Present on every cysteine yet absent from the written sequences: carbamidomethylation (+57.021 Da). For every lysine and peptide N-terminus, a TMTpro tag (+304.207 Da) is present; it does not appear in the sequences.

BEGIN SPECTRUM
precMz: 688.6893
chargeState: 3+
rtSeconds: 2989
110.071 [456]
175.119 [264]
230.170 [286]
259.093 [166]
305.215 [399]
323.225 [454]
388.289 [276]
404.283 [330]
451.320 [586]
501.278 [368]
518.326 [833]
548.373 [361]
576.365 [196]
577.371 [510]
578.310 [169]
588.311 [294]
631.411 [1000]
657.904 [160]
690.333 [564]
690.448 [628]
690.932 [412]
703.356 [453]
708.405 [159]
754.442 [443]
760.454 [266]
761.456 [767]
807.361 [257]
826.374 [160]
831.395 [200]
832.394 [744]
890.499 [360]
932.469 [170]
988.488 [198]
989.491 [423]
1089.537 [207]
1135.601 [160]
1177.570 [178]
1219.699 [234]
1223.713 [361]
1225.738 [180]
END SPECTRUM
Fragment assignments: [(175.119, "y1"), (501.278, "y5"), (588.311, "y6"), (831.395, "y8"), (404.283, "b1"), (518.326, "b2"), (631.411, "b3"), (760.454, "b4"), (305.215, "cleaved tag")]
Ranked matches: {"VNLEESTGVENSPTGAR": "99%"}
Matched intensity: 27%
Source protein: Sec1 family domain-containing protein 1 (Scfd1, Q62991)
Order taken from the database: E5-V9, E10-N11, P13-A16

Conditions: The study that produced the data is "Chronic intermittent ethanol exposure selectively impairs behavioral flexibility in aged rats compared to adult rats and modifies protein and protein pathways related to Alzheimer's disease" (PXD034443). The sample comes from Rattus norvegicus. Recorded for this sample: material: hippocampus; time: young adult (8 weeks old at start); tmt mix: ethanol gavage and water gavage rats; fraction: 13. The sample was digested using trypsin. Instrument | Q Exactive HF.